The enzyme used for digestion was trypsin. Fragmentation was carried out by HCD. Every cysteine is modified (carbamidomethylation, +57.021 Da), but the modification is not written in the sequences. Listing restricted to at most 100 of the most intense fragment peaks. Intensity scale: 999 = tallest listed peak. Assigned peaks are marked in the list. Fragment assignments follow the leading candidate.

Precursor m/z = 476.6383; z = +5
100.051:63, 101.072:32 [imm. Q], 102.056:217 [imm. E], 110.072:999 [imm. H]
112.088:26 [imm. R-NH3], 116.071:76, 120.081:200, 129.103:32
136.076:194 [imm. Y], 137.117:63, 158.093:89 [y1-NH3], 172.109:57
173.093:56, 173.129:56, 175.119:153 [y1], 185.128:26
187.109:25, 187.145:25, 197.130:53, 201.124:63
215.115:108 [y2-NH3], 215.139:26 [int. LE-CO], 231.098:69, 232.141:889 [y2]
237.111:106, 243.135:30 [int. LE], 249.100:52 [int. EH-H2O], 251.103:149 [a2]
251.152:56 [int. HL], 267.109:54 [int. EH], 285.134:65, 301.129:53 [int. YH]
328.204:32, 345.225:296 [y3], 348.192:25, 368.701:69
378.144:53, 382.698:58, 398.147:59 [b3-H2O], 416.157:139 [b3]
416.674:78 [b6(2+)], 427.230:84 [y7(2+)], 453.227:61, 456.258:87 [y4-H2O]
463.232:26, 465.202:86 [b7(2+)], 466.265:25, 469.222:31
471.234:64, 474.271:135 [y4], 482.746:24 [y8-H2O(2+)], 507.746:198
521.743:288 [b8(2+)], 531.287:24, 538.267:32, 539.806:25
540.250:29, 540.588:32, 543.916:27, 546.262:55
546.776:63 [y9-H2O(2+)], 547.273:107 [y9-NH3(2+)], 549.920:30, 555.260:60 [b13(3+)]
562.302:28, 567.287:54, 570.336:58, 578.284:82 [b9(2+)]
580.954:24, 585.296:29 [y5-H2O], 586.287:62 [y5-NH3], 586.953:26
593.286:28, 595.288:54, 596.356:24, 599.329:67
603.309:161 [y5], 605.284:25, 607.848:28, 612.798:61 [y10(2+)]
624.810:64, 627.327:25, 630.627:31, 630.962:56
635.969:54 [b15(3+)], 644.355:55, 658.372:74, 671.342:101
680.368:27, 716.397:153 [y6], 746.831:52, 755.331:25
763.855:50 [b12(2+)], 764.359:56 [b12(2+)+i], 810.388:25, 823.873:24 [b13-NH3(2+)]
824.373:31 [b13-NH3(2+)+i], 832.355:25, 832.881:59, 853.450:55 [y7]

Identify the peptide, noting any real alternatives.
1) DYHMERPLLNQEHLEELGR - 99%